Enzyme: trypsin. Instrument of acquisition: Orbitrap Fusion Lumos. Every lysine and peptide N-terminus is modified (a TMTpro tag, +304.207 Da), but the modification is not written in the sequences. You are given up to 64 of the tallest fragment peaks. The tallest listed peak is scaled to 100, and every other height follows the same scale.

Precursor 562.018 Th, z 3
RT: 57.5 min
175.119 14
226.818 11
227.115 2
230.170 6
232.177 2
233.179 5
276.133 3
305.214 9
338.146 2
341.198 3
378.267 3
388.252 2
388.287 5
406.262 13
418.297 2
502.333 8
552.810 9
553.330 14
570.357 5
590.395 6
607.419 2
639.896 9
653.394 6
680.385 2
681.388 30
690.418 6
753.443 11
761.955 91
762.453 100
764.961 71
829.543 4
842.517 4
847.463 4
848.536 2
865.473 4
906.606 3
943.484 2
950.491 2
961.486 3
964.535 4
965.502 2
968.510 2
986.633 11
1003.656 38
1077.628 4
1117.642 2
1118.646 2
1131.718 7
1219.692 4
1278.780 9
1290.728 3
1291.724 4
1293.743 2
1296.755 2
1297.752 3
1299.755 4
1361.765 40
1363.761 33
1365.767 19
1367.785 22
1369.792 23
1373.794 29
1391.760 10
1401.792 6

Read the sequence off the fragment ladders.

With a charge of 3+, the precursor at m/z 562.018 amounts to 1683.032 Da as a neutral molecule.

y series, read from the C-terminus, beginning at water plus a proton (19.018):
y1 175.119: +156.101 = R
y2 607.419: +432.300 = K(+304.21)
y ion 906.606: +299.187 = a gap, not read here
y ion 1003.656: +97.050 = P
y ion 1131.718: +128.062 = Q
y ion 1278.780: +147.062 = F
Interval from the last y ion to the full peptide (MH+): 405.26 = T with the terminal +304.21

b series, read from the N-terminus, beginning at a proton (1.007):
b1 406.262: +405.255 = T with the terminal +304.21
b2 553.330: +147.068 = F
b3 681.388: +128.058 = Q
b5 865.473: +184.085 = a gap that may be P + S (this step gives no order)
b6 964.535: +99.062 = V
b7 1077.628: +113.093 = L/I
Beyond the last b ion, up to the whole peptide (MH+, less water): 588.40 = a gap that may be K(+304.21) + R (this step gives no order)

Given the precursor mass, the b ion at 865.473 and the y ion at 906.606 break bonds that are 87.03 apart: S

The matching sequence is TFQPSVLKR, which has a calculated mass of 1683.033 Da. The mass differences alone cannot distinguish L from I.

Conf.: 99%
Ion assignments: y1 = 175.119, tag ion = 305.214, a1 = 378.267, b1 = 406.262, y6++ = 502.333, b2 = 553.330, y2-NH3 = 590.395, y2 = 607.419, y8++ = 639.896, a3 = 653.394, b3 = 681.388, internal PSVLK = 829.543, b5-H2O = 847.463, b5 = 865.473, y5 = 906.606, b6 = 964.535, y6-NH3 = 986.633, y6 = 1003.656, b7 = 1077.628, y7 = 1131.718, y8 = 1278.780